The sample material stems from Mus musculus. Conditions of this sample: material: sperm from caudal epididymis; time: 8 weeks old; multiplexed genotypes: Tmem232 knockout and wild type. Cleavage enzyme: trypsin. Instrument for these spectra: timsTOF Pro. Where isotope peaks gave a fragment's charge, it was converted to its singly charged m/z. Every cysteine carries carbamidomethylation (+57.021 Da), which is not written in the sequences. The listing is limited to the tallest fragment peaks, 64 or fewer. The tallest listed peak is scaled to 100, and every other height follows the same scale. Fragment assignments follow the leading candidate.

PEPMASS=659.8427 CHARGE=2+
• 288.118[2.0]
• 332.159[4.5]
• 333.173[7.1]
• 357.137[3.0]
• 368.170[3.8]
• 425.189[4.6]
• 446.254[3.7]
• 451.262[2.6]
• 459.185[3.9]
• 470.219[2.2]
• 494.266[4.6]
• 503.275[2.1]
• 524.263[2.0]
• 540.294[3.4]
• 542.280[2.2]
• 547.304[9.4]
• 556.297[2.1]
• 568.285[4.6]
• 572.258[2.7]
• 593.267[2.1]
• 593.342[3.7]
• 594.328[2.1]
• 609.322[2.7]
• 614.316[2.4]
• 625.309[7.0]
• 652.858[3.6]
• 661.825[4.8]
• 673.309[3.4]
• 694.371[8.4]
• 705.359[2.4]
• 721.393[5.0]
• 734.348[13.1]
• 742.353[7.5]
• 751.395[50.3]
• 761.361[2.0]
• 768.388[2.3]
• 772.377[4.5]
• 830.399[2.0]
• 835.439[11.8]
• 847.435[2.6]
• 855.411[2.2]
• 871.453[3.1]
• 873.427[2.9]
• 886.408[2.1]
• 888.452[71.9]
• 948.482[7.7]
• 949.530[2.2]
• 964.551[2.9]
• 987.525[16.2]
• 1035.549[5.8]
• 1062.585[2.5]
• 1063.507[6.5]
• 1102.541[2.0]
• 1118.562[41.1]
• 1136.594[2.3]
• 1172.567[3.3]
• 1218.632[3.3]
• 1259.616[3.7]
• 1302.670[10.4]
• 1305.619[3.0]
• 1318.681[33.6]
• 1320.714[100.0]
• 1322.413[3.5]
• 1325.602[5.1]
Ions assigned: y3 +GEK 333.173 | y4 +L 446.254 | y5 +T 547.304 | y6 +F 694.371 | y7 +G 751.395 | y8 +H 888.452 | y9 +V 987.525 | y9^2 494.266 | y10 +M 1118.562 | y11^2 +V 609.322 | b3 +TVM 332.159 | b5 +VH 568.285 | b6 +G 625.309 | b7 +F 772.377 | b8 +T 873.427 | b11 +LGE 1172.567 | b8-H2O 855.411 | a5 540.294 | prec 1318.681 | int(MVH) 368.170
Candidates:
  TVMVHGFTLGEK [99%]
Modified residues: none
Formula: C59H95N15O17S
Monoisotopic mass: 1317.6751 Da
Precursor error: -3.2 ppm
Backbone bonds with an ion: 10 of 11
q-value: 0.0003
Source protein: Isoleucine--tRNA ligase, mitochondrial (Iars2, Q8BIJ6)
Location: 650-661
Neutral mass: 1317.671 Da
Residues the ladder does not order: G10-E11